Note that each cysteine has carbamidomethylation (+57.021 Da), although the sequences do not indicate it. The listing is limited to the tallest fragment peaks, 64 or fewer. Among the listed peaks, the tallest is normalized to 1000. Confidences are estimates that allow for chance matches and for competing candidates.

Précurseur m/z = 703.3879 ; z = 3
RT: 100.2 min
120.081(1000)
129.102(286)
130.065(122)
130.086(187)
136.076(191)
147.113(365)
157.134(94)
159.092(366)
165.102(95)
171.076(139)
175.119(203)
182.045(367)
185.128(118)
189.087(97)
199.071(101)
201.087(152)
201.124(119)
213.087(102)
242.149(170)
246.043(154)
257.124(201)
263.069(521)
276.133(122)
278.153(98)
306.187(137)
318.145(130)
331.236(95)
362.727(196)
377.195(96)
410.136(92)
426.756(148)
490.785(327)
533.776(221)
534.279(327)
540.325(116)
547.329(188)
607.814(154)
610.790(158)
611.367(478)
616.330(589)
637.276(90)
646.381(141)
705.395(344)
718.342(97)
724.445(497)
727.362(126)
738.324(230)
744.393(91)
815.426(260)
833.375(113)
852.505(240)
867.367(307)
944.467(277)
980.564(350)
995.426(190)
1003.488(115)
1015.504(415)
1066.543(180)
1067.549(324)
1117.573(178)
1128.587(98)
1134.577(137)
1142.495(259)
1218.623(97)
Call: RALQAAIQQLAEAQPEATAK - very strong
Modifications: none
Mass error: +1.6 ppm
Matched intensity: 39%
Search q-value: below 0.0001
Order not shown by the fragments: R1-A5, P15-A19
Matched peaks: y1-H2O (129.102), y1-NH3 (130.086), y1 (147.113), y2-NH3 (201.124), b6²⁺ (306.187), b7²⁺ (362.727), b8²⁺ (426.756), b9²⁺ (490.785), b5 (540.325), b10²⁺ (547.329), b6 (611.367), y6 (616.330), b7 (724.445), y7-NH3 (727.362), y7 (744.393), y8 (815.426), b8 (852.505), y9 (944.467), b9 (980.564), y10 (1015.504), y11 (1128.587)

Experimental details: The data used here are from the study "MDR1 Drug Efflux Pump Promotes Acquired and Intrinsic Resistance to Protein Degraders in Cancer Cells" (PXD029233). The sample derives from Homo sapiens. Sample conditions: strain: SUM159; material: cancer cells; resistance: MZ1-resistant; extract: total proteome. Digested with trypsin. Fragmentation type: HCD.